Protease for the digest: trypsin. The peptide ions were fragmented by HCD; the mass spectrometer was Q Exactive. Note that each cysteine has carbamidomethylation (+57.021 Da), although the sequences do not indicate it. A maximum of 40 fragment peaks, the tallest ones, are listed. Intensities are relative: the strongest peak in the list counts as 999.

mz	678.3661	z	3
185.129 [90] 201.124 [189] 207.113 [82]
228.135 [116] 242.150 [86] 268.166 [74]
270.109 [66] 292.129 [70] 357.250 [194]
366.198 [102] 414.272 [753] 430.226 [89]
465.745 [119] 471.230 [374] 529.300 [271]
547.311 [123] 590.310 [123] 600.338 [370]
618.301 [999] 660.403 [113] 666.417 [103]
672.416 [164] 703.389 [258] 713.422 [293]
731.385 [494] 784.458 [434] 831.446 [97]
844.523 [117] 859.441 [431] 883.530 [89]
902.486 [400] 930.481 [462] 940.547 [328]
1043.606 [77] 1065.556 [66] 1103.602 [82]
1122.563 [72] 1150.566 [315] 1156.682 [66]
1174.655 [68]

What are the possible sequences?
RNAEFLQAYGVAIADGPLK
Chance of being right: 99%

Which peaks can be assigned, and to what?
185.129 (int(AI)); 228.135 (int(GVA)); 242.150 (int(LQ)); 268.166 (int(GPL)); 270.109 (int(DGP)); 292.129 (int(AYG)); 357.250 (y3); 366.198 (b6^2+); 414.272 (y4); 430.226 (b7^2+); 465.745 (b8^2+); 471.230 (b4); 529.300 (y5); 590.310 (a5); 600.338 (y6); 618.301 (b5); 703.389 (a6); 713.422 (y7); 731.385 (b6); 784.458 (y8); 831.446 (a7); 859.441 (b7); 883.530 (y9); 902.486 (a8); 930.481 (b8); 940.547 (y10); 1103.602 (y11); 1150.566 (b10); 1174.655 (y12)